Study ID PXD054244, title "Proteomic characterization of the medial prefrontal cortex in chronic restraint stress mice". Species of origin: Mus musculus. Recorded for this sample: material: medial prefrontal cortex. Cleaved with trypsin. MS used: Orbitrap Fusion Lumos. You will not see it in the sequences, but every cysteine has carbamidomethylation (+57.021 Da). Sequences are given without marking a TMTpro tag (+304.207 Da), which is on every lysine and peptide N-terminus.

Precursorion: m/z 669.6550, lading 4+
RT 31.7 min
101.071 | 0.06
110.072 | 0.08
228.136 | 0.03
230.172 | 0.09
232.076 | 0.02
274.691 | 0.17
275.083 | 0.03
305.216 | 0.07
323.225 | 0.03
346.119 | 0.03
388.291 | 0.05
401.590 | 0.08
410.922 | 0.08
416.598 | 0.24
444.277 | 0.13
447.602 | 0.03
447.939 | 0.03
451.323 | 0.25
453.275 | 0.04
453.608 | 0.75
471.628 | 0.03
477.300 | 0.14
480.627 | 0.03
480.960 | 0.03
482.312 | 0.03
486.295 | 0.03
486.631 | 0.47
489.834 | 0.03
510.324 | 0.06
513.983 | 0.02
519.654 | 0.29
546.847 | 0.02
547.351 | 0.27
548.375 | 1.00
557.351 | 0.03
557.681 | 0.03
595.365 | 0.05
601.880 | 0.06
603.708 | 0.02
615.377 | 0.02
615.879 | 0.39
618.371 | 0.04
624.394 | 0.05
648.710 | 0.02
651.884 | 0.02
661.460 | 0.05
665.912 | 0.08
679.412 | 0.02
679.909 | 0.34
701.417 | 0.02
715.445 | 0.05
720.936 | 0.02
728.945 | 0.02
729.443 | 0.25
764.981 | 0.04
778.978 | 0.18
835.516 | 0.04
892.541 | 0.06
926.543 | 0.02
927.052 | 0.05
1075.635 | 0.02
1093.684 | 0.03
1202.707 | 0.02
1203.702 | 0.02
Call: KIQDHQVVINCAIPK (confidence 0.99)
Modifications: only the fixed ones; Chemical formula: C101[13C]21H206N26[15N]6O31S; Theoretical neutral mass: 2674.5774 Da; Matched intensity: 75%; Order not shown by the fragments: K1-Q3
Peak assignments: y2 548.375, b6^3 453.608, b7^3 486.631, b5^2 615.879, b6^2 679.909, b8^3 519.654, b4^2 547.351, b7^2 729.443, y1 451.323, b8^2 778.978, y2^2 274.691, b5^3 410.922, immonium H 110.072, whole tag 305.216, immonium Q 101.071, p^3 892.541, b10^3 595.365, y3 661.460, b9^2 835.516, b9^3 M+1 557.681, b4 1093.684, internal-NCA 346.119, internal-NC 275.083, b3^2 489.834, b9^3 557.351, internal-QV 228.136, internal-CA 232.076, b7-NH3^2 720.936, b11^3 648.710